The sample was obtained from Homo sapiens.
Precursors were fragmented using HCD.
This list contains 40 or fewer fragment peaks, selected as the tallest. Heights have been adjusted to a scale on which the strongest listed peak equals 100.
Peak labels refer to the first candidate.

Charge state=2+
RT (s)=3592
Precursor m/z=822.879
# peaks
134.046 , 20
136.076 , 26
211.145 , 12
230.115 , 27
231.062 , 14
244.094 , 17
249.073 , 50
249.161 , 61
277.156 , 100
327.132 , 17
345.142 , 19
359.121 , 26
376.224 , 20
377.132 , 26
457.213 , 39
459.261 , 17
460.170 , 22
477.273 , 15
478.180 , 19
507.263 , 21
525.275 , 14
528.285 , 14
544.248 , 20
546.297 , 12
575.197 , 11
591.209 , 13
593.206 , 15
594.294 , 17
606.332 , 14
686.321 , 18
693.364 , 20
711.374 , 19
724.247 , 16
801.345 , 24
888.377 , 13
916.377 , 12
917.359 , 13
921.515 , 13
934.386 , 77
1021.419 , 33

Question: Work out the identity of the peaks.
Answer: 134.046 = y1 | 249.073 = y2 | 377.132 = y3 | 478.180 = y4 | 593.206 = y5 | 724.247 = y6 | 934.386 = y8 | 1021.419 = y9 | 277.156 = b2 | 376.224 = b3 | 477.273 = b4 | 711.374 = b6 | 921.515 = b8 | 231.062 = y2-18 | 359.121 = y3-18 | 460.170 = y4-18 | 575.197 = y5-18 | 916.377 = y8-18 | 917.359 = y8-17 | 459.261 = b4-18 | 606.332 = b5-18 | 693.364 = b6-18 | 249.161 = a2 | 211.145 = int. PL | 230.115 = int. TQ | 244.094 = int. QD | 327.132 = int. DTQ-18 | 345.142 = int. DTQ | 457.213 = int. PLMD | 686.321 = int. PLMDTQ | 136.076 = immonium Y

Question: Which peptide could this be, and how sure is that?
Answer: YLVTFSPLMDTQDD
Assignment confidence: 99%